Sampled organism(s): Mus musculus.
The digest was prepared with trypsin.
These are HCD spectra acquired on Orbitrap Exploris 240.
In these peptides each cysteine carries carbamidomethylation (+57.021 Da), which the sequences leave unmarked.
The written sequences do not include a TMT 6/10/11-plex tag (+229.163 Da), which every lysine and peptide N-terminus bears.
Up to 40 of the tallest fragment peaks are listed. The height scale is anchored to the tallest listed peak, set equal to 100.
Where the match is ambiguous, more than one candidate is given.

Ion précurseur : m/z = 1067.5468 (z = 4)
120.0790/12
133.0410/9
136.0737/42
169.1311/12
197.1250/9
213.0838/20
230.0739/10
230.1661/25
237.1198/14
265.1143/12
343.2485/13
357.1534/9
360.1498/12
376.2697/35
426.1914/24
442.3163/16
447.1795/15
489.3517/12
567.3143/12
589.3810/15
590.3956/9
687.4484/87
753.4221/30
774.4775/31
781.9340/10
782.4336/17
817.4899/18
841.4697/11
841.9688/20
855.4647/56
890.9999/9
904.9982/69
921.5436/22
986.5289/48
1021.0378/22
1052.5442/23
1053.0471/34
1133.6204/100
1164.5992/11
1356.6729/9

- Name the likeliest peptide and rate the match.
  LVFIDEKSDGFVYCPVNDATYEIPDFSPTIK [0.99]

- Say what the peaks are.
  F immonium at 120.0790 | C(cam) immonium at 133.0410 | Y immonium at 136.0737 | PV-CO internal at 169.1311 | PV internal at 197.1250 | PD internal at 213.0838 | ND internal at 230.0739 | tag ion at 230.1661 | TY-CO internal at 237.1198 | TY internal at 265.1143 | b1 at 343.2485 | CPV internal at 357.1534 | PDF internal at 360.1498 | y1 at 376.2697 | PVND internal at 426.1914 | b2 at 442.3163 | PDFS internal at 447.1795 | y2 at 489.3517 | y8++ at 567.3143 | b3 at 589.3810 | y3 at 590.3956 | y4 at 687.4484 | b9++ at 753.4221 | y5 at 774.4775 | b10++ at 781.9340 | b10++ isotope at 782.4336 | b5 at 817.4899 | b11++ at 855.4647 | b12++ at 904.9982 | y6 at 921.5436 | b13++ at 986.5289 | y8 at 1133.6204 | b16++ at 1164.5992 | b20-NH3++ at 1356.6729

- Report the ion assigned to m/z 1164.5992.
  m/z 1164.5992 is identified as b16++, representing the first 16 residues (LVFIDEKSDGFVYCPV), charge 2+.

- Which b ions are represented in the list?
  b1, b2, b3, b5, b9, b10, b11, b12, b13 and b16.

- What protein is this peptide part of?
  WD repeat-containing protein 19 (Wdr19, Q3UGF1), residues 529 to 559.